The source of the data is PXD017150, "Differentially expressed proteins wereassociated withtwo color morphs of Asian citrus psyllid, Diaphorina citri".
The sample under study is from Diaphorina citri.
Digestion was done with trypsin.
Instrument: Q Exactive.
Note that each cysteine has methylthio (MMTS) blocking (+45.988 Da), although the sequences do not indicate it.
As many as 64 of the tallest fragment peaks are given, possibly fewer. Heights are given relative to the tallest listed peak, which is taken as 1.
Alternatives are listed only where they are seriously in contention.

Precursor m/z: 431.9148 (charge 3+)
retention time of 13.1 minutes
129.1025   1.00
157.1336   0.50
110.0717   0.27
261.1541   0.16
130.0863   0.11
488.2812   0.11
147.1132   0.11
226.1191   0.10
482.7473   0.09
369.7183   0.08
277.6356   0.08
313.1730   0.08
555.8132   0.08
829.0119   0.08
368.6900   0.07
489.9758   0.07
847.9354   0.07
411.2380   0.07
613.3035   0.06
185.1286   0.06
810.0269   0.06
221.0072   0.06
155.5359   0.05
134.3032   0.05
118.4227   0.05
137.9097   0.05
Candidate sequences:
  ALKQDLHNINK: 99%
Molecular formula: C56H96N18O17
Monoisotopic mass: 1292.7201 Da
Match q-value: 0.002
Neutral mass: 1292.723 Da
Interpreted peaks: 129.1025: y1-H2O, 157.1336: a2, 110.0717: imm. H, 261.1541: y2, 130.0863: y1-NH3, 488.2812: y4, 147.1132: y1, 482.7473: y8-NH3²⁺, 369.7183: y6²⁺, 313.1730: y5²⁺, 185.1286: b2